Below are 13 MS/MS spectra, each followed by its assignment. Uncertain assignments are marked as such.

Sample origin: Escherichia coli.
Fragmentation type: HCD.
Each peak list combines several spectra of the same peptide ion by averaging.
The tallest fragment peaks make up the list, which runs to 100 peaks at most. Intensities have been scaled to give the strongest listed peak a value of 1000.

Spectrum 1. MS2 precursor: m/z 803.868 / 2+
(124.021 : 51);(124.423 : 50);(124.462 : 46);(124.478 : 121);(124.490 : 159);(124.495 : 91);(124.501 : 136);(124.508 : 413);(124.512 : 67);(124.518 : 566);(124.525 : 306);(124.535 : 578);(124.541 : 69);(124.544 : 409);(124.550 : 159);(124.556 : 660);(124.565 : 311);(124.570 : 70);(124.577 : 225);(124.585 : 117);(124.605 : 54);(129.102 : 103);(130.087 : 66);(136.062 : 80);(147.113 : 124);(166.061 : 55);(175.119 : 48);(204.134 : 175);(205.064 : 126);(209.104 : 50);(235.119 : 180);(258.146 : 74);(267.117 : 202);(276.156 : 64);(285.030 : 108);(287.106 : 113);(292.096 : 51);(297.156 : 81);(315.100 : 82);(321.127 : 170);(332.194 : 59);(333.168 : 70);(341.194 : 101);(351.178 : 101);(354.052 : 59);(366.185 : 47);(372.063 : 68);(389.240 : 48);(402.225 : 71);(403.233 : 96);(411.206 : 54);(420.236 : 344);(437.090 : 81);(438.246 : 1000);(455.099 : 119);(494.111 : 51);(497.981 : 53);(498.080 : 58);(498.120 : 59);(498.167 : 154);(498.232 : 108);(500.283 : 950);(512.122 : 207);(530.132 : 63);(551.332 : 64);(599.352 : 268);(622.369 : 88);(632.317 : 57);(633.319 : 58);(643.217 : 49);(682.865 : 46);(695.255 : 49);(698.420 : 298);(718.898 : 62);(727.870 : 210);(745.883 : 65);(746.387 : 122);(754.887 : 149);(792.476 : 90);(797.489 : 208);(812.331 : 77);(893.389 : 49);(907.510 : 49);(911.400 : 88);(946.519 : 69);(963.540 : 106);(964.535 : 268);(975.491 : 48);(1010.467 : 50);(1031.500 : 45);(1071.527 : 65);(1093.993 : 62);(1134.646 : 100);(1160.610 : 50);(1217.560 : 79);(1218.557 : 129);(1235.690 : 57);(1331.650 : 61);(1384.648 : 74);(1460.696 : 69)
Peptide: M[Oxidation]GS[Phospho]TGIGN[Deamidated]GIAIPHGK
Match confidence: strong
Competing matches: M[Oxidation]GST[Phospho]GIGN[Deamidated]GIAIPHGK (very weak)
Annotation (best match): 147.113 y1 | 204.134 y2 | 341.194 y3 | 438.246 y4 | 551.332 y5 | 622.369 y6 | 792.476 y8 | 907.510 y9 | 964.535 y10 | 1235.690 y13 | 205.064 b2 | 372.063 b3 | 530.132 b5 | 643.217 b6 | 129.102 y1-H2O | 130.087 y1-NH3 | 420.236 y4-H2O | 1384.648 y14-H2O | 354.052 b3-H2O | 455.099 b4-H2O | 512.122 b5-H2O | 1071.527 b12-H3PO4 | 754.887 prec-H3PO4 2+

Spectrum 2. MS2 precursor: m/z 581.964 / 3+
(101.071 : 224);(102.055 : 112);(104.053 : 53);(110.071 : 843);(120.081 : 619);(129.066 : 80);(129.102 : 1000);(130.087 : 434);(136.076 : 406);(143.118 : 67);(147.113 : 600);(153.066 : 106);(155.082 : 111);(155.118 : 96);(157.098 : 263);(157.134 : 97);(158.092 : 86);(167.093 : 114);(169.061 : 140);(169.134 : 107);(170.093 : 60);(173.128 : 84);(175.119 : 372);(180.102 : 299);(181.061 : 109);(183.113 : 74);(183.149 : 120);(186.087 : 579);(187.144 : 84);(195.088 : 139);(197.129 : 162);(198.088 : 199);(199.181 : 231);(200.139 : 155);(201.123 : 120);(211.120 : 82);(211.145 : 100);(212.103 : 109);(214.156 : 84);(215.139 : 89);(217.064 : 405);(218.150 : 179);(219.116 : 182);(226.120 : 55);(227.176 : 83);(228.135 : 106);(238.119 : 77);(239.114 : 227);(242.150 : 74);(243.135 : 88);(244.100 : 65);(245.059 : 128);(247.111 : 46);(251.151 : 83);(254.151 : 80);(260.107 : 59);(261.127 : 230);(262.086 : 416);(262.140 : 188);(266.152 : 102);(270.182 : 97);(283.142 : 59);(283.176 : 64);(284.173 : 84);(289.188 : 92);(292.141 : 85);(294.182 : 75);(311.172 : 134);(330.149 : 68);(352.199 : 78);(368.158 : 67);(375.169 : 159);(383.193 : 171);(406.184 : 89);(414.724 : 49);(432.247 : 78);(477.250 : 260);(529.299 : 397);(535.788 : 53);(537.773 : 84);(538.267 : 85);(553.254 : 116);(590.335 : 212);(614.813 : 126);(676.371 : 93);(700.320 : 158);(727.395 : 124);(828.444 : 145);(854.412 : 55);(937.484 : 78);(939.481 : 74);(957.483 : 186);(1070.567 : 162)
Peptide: M[Oxidation]N[Deamidated]IGQILETHLGMAAK
Match confidence: weak
Competing matches: M[Oxidation]NIGQ[Deamidated]ILETHLGMAAK (weak)
Annotation (best match): 147.113 y1 | 218.150 y2 | 289.188 y3 | 477.250 y5 | 590.335 y6 | 727.395 y7 | 828.444 y8 | 414.724 y8 2+ | 957.483 y9 | 1070.567 y10 | 535.788 y10 2+ | 129.102 y1-H2O | 130.087 y1-NH3 | 200.139 y2-H2O | 201.123 y2-NH3 | 939.481 y9-H2O | 245.059 b2-H2O | 260.107 int. GMA | 352.199 int. THL | 368.158 int. ETH | 101.071 immonium Q | 102.055 immonium E | 104.053 immonium M | 110.071 immonium H

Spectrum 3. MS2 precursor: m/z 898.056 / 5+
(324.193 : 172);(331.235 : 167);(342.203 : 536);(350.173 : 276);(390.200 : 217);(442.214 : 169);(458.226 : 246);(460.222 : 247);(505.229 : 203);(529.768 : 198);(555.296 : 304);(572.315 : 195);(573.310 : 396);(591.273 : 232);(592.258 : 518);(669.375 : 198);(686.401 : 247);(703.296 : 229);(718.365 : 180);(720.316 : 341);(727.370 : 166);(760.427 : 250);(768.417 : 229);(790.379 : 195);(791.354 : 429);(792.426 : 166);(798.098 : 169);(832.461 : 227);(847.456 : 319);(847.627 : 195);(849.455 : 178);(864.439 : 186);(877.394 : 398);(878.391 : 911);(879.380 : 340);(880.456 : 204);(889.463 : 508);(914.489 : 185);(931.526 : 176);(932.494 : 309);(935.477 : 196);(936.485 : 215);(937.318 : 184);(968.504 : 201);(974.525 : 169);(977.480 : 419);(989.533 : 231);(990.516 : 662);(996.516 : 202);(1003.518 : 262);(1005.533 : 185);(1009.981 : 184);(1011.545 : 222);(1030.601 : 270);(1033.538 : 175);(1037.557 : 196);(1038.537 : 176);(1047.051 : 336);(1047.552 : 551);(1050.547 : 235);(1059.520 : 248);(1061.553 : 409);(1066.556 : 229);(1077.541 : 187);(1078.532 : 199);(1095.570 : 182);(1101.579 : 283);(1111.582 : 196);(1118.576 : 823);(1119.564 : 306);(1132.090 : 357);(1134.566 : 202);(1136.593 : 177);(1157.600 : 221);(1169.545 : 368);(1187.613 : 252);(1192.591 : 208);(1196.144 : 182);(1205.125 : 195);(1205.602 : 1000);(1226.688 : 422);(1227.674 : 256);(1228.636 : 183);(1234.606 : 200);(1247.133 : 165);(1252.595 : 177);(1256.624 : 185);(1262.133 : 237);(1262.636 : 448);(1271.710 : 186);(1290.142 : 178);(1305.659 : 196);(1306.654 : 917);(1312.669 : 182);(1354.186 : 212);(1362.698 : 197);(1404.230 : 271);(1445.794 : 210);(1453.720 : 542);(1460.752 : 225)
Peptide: MLNTLIVGASGYAGAELVTYVNRHPHMNITALTVSAQSN[Deamidated]DAGK
Match confidence: strong
Annotation: 390.200 y4 | 505.229 y5 | 592.258 y6 | 720.316 y7 | 791.354 y8 | 878.391 y9 | 977.480 y10 | 1078.532 y11 | 1262.636 y13 | 1234.606 y36 3+ | 460.222 b4 | 573.310 b5 | 686.401 b6 | 703.296 y7-NH3 | 1404.230 y26-H2O 2+ | 1460.752 y27-H2O 2+ | 442.214 b4-H2O | 555.296 b5-H2O | 669.375 b6-NH3 | 768.417 b7-NH3 | 1305.659 b25-H2O 2+ | 324.193 int. ELV-H2O | 342.203 int. ELV

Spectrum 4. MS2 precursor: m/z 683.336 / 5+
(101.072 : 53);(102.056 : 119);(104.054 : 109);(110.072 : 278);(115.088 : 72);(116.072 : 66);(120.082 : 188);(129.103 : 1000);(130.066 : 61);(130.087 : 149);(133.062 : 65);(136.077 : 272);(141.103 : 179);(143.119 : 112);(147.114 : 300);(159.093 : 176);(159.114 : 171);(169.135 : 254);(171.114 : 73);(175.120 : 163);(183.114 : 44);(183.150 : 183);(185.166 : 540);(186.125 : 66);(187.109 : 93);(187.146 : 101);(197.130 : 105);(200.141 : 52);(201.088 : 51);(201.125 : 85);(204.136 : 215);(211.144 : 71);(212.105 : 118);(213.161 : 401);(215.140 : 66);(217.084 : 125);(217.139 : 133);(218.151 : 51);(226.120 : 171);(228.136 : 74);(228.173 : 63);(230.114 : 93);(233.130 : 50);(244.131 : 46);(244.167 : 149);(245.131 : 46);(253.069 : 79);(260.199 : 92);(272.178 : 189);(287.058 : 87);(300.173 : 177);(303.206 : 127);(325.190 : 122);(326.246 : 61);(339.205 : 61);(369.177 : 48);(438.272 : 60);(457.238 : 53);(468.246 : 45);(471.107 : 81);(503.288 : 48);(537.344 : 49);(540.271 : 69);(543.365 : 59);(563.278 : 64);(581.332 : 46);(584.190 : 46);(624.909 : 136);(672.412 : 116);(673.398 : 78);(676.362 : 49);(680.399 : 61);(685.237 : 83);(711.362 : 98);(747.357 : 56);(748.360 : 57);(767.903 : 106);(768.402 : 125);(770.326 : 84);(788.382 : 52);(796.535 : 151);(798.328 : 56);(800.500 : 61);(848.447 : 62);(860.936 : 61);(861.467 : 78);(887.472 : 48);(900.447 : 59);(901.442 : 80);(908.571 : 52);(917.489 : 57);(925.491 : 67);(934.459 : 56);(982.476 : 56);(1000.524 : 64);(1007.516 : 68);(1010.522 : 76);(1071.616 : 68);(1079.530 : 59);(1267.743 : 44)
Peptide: MAM[Oxidation]HGVDTPIDYLN[Deamidated]SHGTSTPVGDVKELAAIR
Match confidence: weak
Competing matches: M[Oxidation]AMHGVDTPIDYLN[Deamidated]SHGTSTPVGDVKELAAIR (very weak)
Annotation (best match): 175.120 y1 | 543.365 y5 | 272.178 y5 2+ | 672.412 y6 | 800.500 y7 | 1071.616 y10 | 1267.743 y12 | 102.056 immonium E | 104.054 immonium M | 110.072 immonium H | 136.077 immonium Y

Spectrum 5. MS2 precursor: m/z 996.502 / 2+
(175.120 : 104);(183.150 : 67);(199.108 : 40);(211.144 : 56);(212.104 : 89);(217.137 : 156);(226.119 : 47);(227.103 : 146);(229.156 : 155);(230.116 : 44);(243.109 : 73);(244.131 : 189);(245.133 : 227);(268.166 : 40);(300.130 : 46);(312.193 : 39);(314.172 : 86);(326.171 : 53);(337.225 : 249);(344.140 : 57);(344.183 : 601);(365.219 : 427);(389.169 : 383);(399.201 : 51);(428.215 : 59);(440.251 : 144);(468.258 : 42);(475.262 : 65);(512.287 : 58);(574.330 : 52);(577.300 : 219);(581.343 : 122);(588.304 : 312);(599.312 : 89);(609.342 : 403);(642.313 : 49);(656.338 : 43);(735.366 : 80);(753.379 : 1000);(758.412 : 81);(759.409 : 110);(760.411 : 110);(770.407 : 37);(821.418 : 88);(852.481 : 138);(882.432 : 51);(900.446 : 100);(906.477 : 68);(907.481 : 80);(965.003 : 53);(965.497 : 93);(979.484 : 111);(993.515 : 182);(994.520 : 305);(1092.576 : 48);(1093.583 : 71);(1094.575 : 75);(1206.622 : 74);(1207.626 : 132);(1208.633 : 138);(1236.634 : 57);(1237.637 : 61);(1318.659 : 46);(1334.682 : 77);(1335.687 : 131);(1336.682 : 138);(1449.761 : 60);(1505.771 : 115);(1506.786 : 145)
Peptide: MLNQGLQN[Deamidated]VSFGQVNSVR
Match confidence: very strong
Annotation: 175.120 y1 | 475.262 y4 | 574.330 y5 | 759.409 y7 | 906.477 y8 | 993.515 y9 | 1092.576 y10 | 1207.626 y11 | 1335.687 y12 | 1505.771 y14 | 753.379 y14 2+ | 245.133 b2 | 1318.659 y12-NH3 | 882.432 b8-H2O | 217.137 a2 | 300.130 int. NQG | 399.201 int. GQVN | 1208.633 y11 isotope | 1336.682 y12 isotope | 1506.786 y14 isotope

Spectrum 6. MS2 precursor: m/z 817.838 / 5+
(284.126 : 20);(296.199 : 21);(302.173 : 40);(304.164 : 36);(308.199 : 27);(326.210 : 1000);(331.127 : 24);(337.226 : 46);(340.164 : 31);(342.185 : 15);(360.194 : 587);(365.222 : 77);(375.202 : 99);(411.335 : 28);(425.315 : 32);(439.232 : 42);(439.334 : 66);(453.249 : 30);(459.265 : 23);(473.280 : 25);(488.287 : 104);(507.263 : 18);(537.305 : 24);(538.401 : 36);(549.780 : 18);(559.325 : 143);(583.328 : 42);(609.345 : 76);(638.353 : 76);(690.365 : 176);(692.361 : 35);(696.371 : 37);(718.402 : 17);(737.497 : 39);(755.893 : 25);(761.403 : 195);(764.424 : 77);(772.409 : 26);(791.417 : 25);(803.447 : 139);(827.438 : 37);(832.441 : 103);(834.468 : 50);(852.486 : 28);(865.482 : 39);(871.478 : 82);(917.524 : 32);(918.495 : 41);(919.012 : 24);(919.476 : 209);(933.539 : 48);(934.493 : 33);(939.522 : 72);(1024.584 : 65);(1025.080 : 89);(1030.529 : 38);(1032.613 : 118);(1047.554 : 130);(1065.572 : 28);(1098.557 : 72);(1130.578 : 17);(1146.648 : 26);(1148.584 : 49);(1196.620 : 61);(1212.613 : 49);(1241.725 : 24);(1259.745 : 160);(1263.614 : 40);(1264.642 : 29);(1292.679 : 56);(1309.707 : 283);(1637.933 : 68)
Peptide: LVLLVQAVNPEFKADPVVDIYLVASGADTQSAAMALAER
Match confidence: strong
Annotation: 304.164 y2 | 375.202 y3 | 488.287 y4 | 559.325 y5 | 690.365 y6 | 761.403 y7 | 832.441 y8 | 919.476 y9 | 1148.584 y11 | 1263.614 y12 | 439.334 b4 | 538.401 b5 | 737.497 b7 | 1637.933 b15 | 1024.584 b19 2+ | 1130.578 y11-H2O | 411.335 a4 | 284.126 int. ADP | 296.199 int. PVV | 331.127 int. SGAD | 425.315 int. VLLV | 1025.080 b19 2+ isotope

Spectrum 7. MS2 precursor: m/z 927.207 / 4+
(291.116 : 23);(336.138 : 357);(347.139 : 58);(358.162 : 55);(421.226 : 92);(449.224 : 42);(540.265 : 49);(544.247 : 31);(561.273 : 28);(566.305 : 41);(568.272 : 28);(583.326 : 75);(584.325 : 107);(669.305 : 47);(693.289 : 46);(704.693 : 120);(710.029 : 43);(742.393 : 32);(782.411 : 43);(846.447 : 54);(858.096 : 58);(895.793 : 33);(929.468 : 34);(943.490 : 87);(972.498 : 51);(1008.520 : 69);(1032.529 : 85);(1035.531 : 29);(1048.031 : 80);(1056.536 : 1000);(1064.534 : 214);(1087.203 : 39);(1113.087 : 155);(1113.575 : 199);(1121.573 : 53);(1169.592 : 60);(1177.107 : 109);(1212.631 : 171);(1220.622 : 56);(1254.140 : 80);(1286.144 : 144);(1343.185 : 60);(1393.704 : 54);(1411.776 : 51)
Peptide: MGFIEDVETIM[Oxidation]AQIPEGHQTALFSATMPEAIRR
Match confidence: strong
Annotation: 566.305 y10 2+ | 782.411 y14 2+ | 846.447 y15 2+ | 943.490 y17 2+ | 1056.536 y19 2+ | 704.693 y19 3+ | 1113.087 y20 2+ | 742.393 y20 3+ | 1177.107 y21 2+ | 1212.631 y22 2+ | 1286.144 y23 2+ | 336.138 b3 | 449.224 b4 | 693.289 b6 | 1113.575 y10-H2O | 1048.031 y19-NH3 2+ | 1254.140 y23-CH4SO 2+ | 421.226 a4 | 347.139 int. M[Oxidation]AQ | 358.162 int. IED

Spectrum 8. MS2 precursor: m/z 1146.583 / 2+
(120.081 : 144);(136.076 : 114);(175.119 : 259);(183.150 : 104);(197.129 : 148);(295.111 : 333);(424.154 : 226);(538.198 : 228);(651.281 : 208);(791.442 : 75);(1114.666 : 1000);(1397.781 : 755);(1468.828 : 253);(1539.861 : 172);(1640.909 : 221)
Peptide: M[Oxidation]FEN[Deamidated]ITAAPADPILGLADLFR
Match confidence: strong
Annotation: 175.119 y1 | 791.442 y7 | 1114.666 y10 | 1397.781 y13 | 1468.828 y14 | 1539.861 y15 | 1640.909 y16 | 295.111 b2 | 424.154 b3 | 120.081 immonium F

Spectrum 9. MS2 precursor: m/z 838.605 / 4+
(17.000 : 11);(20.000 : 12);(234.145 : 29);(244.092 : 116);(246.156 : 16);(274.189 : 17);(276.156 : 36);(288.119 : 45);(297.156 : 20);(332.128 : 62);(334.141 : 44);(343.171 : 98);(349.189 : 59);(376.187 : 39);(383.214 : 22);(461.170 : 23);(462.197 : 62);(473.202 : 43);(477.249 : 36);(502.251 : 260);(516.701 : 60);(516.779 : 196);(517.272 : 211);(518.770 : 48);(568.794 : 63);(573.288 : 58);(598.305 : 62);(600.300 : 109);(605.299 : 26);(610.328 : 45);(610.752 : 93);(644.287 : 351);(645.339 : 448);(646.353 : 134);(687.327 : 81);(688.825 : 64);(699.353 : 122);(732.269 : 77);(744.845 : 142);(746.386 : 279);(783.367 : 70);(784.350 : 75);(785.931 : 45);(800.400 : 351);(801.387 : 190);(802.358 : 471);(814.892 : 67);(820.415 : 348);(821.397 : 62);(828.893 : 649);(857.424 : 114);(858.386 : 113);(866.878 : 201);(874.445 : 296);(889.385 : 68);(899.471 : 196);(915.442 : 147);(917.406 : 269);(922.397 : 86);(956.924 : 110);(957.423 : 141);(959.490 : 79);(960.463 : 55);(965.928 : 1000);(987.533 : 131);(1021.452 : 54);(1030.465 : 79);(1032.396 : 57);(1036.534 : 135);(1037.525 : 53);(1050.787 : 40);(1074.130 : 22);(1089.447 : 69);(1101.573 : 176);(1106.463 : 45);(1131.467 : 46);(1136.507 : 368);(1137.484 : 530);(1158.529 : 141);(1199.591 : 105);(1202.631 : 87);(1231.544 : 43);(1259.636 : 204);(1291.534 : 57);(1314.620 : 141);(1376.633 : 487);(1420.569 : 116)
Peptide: MAEEN[Deamidated]KWTDN[Deamidated]AEPTEDSSDYHVTTSQHAR
Match confidence: very strong
Annotation: 246.156 y2 | 383.214 y3 | 598.305 y5 | 699.353 y6 | 800.400 y7 | 899.471 y8 | 1036.534 y9 | 518.770 y9 2+ | 1199.591 y10 | 600.300 y10 2+ | 1314.620 y11 | 744.845 y13 2+ | 802.358 y14 2+ | 866.878 y15 2+ | 917.406 y16 2+ | 965.928 y17 2+ | 644.287 y17 3+ | 1030.465 y18 2+ | 1074.130 y28 3+ | 332.128 b3 | 461.170 b4 | 783.367 y7-NH3 | 956.924 y17-H2O 2+ | 957.423 y17-NH3 2+ | 1021.452 y18-H2O 2+ | 1037.525 y9 isotope

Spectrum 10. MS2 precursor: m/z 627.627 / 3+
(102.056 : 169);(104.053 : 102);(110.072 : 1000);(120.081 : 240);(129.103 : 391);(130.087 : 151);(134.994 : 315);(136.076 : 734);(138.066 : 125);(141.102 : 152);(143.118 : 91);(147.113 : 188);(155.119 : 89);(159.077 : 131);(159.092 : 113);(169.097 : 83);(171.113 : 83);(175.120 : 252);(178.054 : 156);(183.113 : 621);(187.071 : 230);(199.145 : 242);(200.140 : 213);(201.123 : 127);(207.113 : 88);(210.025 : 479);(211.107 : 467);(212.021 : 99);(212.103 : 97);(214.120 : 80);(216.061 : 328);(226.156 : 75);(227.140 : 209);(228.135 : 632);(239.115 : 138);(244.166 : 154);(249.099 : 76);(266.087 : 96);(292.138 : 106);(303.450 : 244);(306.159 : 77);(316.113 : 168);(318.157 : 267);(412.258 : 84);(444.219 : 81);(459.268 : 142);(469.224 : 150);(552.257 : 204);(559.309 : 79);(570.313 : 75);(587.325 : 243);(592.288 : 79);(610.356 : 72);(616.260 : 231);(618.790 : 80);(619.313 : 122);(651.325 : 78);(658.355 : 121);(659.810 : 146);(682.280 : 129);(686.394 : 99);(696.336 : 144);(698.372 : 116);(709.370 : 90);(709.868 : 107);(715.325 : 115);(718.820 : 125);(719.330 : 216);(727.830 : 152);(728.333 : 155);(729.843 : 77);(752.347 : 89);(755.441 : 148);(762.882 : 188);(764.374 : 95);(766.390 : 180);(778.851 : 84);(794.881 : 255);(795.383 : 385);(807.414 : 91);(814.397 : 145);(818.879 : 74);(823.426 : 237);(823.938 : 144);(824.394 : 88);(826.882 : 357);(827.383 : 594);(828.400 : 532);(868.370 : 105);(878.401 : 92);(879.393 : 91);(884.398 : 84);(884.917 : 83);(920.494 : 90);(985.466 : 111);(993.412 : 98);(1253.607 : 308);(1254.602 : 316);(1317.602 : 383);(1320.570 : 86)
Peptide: LNPTHPN[Deamidated]IDYVM[Oxidation]YMR
Match confidence: very strong
Annotation: 175.120 y1 | 306.159 y2 | 469.224 y3 | 616.260 y4 | 715.325 y5 | 878.401 y6 | 993.412 y7 | 659.810 y10 2+ | 728.333 y11 2+ | 778.851 y12 2+ | 827.383 y13 2+ | 884.398 y14 2+ | 228.135 b2 | 552.257 y4-CH4SO | 651.325 y5-CH4SO | 814.397 y6-CH4SO | 1254.602 y10-CH4SO | 696.336 y11-CH4SO 2+ | 719.330 y11-H2O 2+ | 795.383 y13-CH4SO 2+ | 818.879 y13-NH3 2+ | 211.107 b2-NH3 | 985.466 b9-H2O | 200.140 a2 | 104.053 immonium M | 110.072 immonium H | 136.076 immonium Y | 879.393 y6 isotope

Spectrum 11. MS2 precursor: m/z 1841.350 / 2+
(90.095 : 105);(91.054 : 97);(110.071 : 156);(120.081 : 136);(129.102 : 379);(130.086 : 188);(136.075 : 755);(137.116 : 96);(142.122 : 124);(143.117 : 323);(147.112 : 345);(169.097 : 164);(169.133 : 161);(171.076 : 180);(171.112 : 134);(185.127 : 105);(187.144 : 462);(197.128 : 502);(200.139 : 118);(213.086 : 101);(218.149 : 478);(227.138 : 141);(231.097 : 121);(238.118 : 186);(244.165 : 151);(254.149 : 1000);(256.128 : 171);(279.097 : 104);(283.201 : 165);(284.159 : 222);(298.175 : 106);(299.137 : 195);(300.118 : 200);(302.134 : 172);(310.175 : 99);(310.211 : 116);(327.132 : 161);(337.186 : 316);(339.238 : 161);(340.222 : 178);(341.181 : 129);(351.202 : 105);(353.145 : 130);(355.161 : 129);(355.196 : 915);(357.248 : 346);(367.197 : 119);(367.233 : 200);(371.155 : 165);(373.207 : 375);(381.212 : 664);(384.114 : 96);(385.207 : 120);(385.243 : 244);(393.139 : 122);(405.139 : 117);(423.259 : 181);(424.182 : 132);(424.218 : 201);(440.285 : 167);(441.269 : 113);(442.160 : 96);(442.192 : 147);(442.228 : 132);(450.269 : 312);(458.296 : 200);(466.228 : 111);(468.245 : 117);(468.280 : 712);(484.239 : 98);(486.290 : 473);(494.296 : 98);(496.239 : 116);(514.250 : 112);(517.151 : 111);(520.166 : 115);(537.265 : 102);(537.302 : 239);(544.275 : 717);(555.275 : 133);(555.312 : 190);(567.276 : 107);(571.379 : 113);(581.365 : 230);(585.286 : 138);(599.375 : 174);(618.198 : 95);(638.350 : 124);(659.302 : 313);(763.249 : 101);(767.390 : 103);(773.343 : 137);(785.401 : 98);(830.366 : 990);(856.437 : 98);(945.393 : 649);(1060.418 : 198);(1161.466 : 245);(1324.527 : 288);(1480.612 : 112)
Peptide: LTGITLSTEAATDTGGTNPASIEGVYTDN[Deamidated]GNDYYAK
Match confidence: strong
Annotation: 147.112 y1 | 218.149 y2 | 381.212 y3 | 544.275 y4 | 659.302 y5 | 773.343 y6 | 830.366 y7 | 945.393 y8 | 1060.418 y9 | 1161.466 y10 | 1324.527 y11 | 1480.612 y13 | 385.243 b4 | 486.290 b5 | 599.375 b6 | 129.102 y1-H2O | 130.086 y1-NH3 | 200.139 y2-H2O | 197.128 b2-H2O | 254.149 b3-H2O | 367.233 b4-H2O | 468.280 b5-H2O | 581.365 b6-H2O | 187.144 a2 | 244.165 a3 | 357.248 a4 | 458.296 a5 | 571.379 a6 | 143.117 int. GI-CO | 169.097 int. PA | 171.112 int. GI | 213.086 int. TE-H2O | 231.097 int. TE | 238.118 int. PAS-H2O | 256.128 int. PAS | 279.097 int. DY | 299.137 int. YY-CO | 302.134 int. TEA | 327.132 int. YY | 373.207 int. TGIT | 393.139 int. NDY | 442.160 int. DYY | 555.275 int. PASIEG | 136.075 immonium Y

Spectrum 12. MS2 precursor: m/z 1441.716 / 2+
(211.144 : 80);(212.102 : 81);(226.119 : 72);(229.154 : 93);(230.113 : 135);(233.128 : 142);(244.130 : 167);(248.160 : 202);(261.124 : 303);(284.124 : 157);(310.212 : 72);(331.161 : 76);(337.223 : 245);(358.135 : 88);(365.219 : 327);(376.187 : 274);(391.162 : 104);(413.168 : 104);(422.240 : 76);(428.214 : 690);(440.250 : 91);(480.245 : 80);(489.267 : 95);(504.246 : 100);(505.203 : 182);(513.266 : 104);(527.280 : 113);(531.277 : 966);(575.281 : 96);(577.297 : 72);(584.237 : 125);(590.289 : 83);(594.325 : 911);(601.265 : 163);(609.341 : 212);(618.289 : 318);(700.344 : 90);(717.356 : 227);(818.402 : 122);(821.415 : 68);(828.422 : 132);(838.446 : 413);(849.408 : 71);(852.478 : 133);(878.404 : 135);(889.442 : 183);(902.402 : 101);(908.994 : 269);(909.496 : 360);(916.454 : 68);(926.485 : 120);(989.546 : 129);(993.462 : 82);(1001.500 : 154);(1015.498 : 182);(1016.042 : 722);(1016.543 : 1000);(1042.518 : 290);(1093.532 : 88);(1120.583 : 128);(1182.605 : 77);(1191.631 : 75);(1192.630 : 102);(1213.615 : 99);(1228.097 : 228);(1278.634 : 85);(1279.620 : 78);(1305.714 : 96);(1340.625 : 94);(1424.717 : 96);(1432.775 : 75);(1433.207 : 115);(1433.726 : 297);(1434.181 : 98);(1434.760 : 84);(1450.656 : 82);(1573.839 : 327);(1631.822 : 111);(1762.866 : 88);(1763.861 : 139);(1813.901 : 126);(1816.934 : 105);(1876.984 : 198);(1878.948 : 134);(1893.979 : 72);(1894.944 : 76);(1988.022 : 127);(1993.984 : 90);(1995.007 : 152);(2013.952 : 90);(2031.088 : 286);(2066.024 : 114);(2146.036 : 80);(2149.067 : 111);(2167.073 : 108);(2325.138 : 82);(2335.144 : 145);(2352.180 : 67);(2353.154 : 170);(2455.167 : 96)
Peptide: LTITPETIN[Deamidated]HALQSQDMVATWPADTK
Match confidence: moderate
Competing matches: LTITPETINHALQSQ[Deamidated]DMVATWPADTK (very weak)
Annotation (best match): 248.160 y2 | 531.277 y5 | 717.356 y6 | 818.402 y7 | 889.442 y8 | 2013.952 y18 | 1192.630 b11 | 1305.714 b12 | 1433.726 b13 | 1763.861 b16 | 1894.944 b17 | 1993.984 b18 | 2352.180 b21 | 513.266 y5-H2O | 700.344 y6-NH3 | 310.212 b3-H2O | 1631.822 b15-NH3 | 1876.984 b17-H2O | 2149.067 b20-NH3 | 2335.144 b21-NH3 | 1433.207 prec-NH3 2+ | 284.124 int. PAD | 1995.007 b18 isotope | 2353.154 b21 isotope

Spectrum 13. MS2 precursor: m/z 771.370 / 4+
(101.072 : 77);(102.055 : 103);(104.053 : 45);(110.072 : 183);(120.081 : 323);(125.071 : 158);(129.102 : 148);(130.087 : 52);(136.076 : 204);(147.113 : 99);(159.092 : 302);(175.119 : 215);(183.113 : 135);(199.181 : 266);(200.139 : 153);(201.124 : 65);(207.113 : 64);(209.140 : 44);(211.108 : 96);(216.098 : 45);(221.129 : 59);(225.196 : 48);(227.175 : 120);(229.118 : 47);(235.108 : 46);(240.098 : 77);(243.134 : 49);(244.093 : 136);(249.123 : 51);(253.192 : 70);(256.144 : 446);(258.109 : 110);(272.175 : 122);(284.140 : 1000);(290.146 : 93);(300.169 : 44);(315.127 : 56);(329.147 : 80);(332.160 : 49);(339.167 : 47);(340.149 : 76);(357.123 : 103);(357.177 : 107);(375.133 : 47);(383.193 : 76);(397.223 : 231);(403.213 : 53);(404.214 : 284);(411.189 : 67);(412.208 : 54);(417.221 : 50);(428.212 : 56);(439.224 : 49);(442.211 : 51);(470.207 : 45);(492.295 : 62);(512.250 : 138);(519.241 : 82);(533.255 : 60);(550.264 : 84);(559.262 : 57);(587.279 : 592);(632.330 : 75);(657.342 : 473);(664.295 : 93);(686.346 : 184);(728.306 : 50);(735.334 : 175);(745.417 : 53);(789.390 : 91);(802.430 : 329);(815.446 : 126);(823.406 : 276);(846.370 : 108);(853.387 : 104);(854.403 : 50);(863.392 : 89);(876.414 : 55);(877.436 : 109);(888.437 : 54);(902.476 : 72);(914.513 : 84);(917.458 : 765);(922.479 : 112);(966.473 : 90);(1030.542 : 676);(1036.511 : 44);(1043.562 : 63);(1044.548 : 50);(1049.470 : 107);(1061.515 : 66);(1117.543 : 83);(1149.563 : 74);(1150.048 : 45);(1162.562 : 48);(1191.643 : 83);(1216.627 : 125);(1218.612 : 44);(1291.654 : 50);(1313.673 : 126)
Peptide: LN[Deamidated]EAEQVLDM[Oxidation]FGDHFGLNIVHVPAEDR
Match confidence: weak
Competing matches: LNEAEQVLDM[Oxidation]FGDHFGLN[Deamidated]IVHVPAEDR (very weak)
Annotation (best match): 175.119 y1 | 290.146 y2 | 587.279 y5 | 686.346 y6 | 823.406 y7 | 412.208 y7 2+ | 922.479 y8 | 802.430 y14 2+ | 888.437 y16 2+ | 229.118 b2 | 211.108 b2-H2O | 340.149 b3-H2O | 411.189 b4-H2O | 201.124 a2 | 329.147 int. AEQ | 339.167 int. EQV-H2O | 357.177 int. EQV | 428.212 int. AEQV | 101.072 immonium Q | 102.055 immonium E | 104.053 immonium M | 110.072 immonium H | 120.081 immonium F